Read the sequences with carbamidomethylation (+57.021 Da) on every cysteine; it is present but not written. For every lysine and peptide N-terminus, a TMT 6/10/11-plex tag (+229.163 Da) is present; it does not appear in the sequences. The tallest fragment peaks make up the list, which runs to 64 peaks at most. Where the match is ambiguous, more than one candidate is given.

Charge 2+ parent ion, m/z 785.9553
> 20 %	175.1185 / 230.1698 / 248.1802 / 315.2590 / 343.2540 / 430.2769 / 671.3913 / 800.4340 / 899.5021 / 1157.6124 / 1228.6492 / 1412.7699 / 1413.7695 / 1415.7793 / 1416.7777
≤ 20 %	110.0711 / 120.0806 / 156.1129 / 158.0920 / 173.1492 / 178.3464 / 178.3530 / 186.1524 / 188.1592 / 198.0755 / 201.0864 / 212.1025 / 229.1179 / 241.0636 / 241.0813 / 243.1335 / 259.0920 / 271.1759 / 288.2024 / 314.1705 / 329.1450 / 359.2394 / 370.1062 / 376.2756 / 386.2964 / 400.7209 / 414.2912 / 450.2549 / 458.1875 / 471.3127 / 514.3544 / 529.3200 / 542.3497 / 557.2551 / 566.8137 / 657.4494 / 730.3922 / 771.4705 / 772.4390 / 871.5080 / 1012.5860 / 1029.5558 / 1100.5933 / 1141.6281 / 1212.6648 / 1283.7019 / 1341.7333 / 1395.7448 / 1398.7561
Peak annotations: y1 +R = 175.12, y2 +L = 288.20, y3 +A = 359.24, y4 +A = 430.28, y7 +VLE = 771.47, y9 +EE = 1029.56, y10 +A = 1100.59, y11 +G = 1157.61, y12 +A = 1228.65, b1 +L = 343.25, b2 +A = 414.29, b3 +G = 471.31, b4 +A = 542.35, b5 +E = 671.39, b6 +E = 800.43, b7 +V = 899.50, b8 +L = 1012.59, b9 +E = 1141.63, b10 +A = 1212.66, b11 +A = 1283.70, y1-NH3 = 158.09, y2-NH3 = 271.18, a1 = 315.26, a2 = 386.30, a4 = 514.35, a6 = 772.44, a7 = 871.51, int AE = 201.09, int EV = 229.12, int EE-H2O = 241.08, int LE = 243.13, int EE = 259.09, int LEA = 314.17, int AGAE = 329.15, tag ion = 230.17
Candidates:
* LAGAEEVLEAALR, probability 99%
Modifications: only the fixed ones; Backbone bonds with an ion: 12 of 12; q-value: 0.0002; Protein match: Diacylglycerol kinase theta (DGKQ, P52824); Species: Homo sapiens; Measured neutral mass: 1569.896 Da; Order not shown by the fragments: none

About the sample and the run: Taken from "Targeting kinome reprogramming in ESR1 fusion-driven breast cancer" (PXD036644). Species listed for the study: Homo sapiens and Mus musculus. Recorded for this sample: material: patient-derived xenograft tumor; clinical group: ER-positive breast cancer; fraction: 04. Digestion of the proteins employed trypsin. Instrument and fragmentation method: LTQ Orbitrap, HCD.